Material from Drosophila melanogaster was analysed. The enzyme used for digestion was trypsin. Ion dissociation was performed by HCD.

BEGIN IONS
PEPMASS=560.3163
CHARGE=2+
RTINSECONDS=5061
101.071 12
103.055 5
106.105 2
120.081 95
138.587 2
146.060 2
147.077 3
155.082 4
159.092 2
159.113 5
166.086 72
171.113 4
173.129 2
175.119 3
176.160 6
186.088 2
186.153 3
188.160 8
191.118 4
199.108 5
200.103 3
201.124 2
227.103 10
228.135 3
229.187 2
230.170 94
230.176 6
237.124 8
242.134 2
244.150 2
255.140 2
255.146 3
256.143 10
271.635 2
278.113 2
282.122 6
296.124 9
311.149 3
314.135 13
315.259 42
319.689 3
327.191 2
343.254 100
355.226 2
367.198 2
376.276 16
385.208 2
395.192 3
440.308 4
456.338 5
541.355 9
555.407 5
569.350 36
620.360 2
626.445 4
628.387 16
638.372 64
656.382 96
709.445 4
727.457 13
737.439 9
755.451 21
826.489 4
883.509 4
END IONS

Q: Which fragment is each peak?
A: 343.254 b1 | 656.382 b4 | 120.081 imm. F | 230.170 whole tag | 166.086 y1 | 638.372 b4-H2O | 315.259 a1 | 569.350 b3 | 755.451 b5 | 628.387 a4 | 727.457 a5 | 314.135 internal PES | 227.103 internal PE | 737.439 b5-H2O | 541.355 a3 | 296.124 internal PES-H2O | 237.124 y2 | 199.108 internal PE-CO | 440.308 b2 | 826.489 b6 | 171.113 internal VA | 883.509 b7 | 200.103 internal AGA | 228.135 internal VAG

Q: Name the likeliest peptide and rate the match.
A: [TMT6plex]-LPESVAGAF (0.99)

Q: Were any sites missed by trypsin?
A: None were missed.

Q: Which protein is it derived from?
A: EG:EG0003.2 protein (Fbgn0014870;psi protein) (Psi, O96828), residues 141 to 149.

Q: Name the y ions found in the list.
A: y1 and y2.

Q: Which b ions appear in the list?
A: b1, b2, b3, b4, b5, b6 and b7.